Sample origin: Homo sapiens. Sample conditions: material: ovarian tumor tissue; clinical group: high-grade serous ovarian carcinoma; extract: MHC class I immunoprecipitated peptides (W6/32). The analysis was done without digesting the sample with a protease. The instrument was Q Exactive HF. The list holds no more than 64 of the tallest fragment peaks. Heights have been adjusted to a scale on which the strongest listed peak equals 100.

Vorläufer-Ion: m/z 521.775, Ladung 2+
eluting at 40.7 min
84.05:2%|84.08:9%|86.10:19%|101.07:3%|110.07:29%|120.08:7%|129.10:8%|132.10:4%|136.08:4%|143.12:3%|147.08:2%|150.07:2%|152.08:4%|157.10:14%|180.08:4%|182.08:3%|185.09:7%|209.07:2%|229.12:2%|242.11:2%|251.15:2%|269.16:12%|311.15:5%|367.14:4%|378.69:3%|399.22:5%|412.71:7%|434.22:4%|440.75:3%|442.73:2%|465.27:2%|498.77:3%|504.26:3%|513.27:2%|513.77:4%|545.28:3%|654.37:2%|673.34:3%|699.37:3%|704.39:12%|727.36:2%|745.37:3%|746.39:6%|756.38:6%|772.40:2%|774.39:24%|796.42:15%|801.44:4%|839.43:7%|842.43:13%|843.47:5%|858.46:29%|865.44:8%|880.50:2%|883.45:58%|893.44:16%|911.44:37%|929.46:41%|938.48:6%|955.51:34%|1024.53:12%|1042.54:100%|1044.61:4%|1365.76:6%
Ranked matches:
1. SPGFRQTHL: firm
Molecular formula: C46H71N15O13
Matched intensity: 66%
Bonds covered: 8 of 8
Species: Homo sapiens
Matched peaks: 1042.54 -> precursor, 883.45 -> a_8, 911.44 -> b_8, 955.51 -> y_8, 110.07 -> imm. H, 858.46 -> y_7, 774.39 -> b_7, 86.10 -> imm. L/I, 893.44 -> b_8-H2O, 157.10 -> a_2, 269.16 -> y_2, 185.09 -> b_2, 120.08 -> imm. F, 938.48 -> y_8-NH3, 756.38 -> b_7-H2O, 746.39 -> a_7, 801.44 -> y_6, 132.10 -> y_1, 545.28 -> b_5, 101.07 -> imm. Q, 378.69 -> b_7-H2O²⁺, 673.34 -> b_6, 251.15 -> y_2-H2O, 242.11 -> b_3, 84.05 -> imm. Q-NH3, 654.37 -> y_5